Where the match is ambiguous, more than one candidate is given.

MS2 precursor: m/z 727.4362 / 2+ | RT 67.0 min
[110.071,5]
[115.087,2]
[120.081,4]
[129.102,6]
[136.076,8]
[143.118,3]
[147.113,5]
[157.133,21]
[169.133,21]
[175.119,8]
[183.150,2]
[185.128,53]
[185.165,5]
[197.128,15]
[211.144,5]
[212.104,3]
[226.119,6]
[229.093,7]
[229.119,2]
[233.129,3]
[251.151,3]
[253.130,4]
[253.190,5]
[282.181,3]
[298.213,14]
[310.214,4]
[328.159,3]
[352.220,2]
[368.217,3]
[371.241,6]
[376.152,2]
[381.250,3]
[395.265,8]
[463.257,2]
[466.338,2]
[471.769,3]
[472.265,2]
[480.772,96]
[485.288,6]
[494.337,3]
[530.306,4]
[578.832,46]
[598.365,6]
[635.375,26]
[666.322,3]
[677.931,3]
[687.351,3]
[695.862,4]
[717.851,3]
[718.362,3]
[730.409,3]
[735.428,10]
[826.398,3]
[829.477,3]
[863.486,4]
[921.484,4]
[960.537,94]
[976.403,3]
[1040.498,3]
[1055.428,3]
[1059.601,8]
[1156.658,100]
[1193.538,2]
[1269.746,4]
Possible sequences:
  ALLPVPQHLNPVR	0.99
Modified residues: none
Calculated monoisotopic mass: 1452.8565 Da
Precursor mass error: +0.9 ppm
Share of listed intensity explained: 83%
Cleavages seen: 10 of 12
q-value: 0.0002
Source protein: 2-hydroxyacyl-CoA lyase 2 (Ilvbl, A6K931)
Residues: 477-489
Residues whose order the peaks leave open: A1-L2, P11-V12
Ion assignments: [(110.07, "immonium H"), (157.13, "a2"), (169.13, "int(PV-CO)"), (175.12, "y1"), (183.15, "int(LP-CO)"), (185.13, "b2"), (197.13, "int(PV)"), (211.14, "int(LP)"), (212.10, "int(NP)"), (226.12, "int(PQ)"), (251.15, "int(HL)"), (298.21, "b3"), (310.21, "int(LPV)"), (368.22, "y6^2+"), (371.24, "y3"), (395.27, "b4"), (466.34, "a5"), (480.77, "y8^2+"), (485.29, "y4"), (494.34, "b5"), (530.31, "y9^2+"), (578.83, "y10^2+"), (598.37, "y5"), (635.38, "y11^2+"), (735.43, "y6"), (863.49, "y7"), (960.54, "y8"), (1059.60, "y9"), (1156.66, "y10"), (1269.75, "y11")]

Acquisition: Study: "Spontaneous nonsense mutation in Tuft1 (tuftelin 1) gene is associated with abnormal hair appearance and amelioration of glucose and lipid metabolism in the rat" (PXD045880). Sample from Rattus norvegicus. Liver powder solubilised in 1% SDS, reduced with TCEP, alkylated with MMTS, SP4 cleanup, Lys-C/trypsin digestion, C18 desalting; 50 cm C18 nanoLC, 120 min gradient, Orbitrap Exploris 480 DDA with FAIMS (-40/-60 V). Sample details: strain: BXH6 recombinant inbred; material: liver; genotype: wild type. The protease here was trypsin. For these measurements the instrument was Orbitrap Exploris 480 and fragmentation was done by HCD.